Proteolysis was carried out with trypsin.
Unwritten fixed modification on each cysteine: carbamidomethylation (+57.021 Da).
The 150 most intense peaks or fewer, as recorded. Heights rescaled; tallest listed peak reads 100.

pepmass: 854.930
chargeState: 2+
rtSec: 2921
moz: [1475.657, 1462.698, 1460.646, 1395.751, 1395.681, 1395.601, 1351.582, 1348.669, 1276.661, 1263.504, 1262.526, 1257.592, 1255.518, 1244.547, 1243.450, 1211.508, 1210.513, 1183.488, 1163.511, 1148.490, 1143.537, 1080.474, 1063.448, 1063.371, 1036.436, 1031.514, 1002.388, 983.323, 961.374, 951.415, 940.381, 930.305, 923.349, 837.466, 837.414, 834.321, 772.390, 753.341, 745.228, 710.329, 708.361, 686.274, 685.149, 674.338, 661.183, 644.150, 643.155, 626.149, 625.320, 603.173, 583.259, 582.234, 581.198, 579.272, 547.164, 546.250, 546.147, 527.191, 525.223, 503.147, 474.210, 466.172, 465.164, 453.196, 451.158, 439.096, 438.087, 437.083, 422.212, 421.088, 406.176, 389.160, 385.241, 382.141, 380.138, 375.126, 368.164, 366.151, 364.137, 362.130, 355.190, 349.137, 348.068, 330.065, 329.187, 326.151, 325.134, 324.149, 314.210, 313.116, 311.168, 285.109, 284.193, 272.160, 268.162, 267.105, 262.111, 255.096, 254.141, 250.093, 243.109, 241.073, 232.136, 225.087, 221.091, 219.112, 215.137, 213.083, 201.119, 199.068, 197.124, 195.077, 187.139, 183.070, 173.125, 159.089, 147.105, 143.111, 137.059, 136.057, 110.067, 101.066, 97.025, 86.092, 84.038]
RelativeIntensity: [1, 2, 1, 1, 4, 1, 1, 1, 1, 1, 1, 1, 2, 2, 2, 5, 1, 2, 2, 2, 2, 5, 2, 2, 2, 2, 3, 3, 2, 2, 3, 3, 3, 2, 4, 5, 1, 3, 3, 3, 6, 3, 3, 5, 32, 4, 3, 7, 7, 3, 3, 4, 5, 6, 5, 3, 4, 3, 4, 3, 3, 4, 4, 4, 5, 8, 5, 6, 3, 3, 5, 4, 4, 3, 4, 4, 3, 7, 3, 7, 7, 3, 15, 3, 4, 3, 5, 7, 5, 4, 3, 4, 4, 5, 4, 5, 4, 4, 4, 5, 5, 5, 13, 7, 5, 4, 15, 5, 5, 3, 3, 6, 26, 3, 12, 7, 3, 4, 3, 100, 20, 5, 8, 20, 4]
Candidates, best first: {"TLVALMENYQQADGR": "highly likely"}
Bonds covered: 10 of 14
Residues the ladder does not order: T1-L2, Q11-D13, G14-R15
Fragment ions: 187.139 = a2+ | 215.137 = b2+ | 232.136 = y2+ | 1080.474 = y9+ | 314.210 = b3+ | 1211.508 = y10+ | 674.338 = y6+ | 385.241 = b4+ | 1395.681 = y12+ | 837.414 = y7+ | 197.124 = b2-H2O+ | 546.250 = y5+ | 951.415 = y8+ | 1063.448 = y9-NH3+ | 1460.646 = b13-NH3+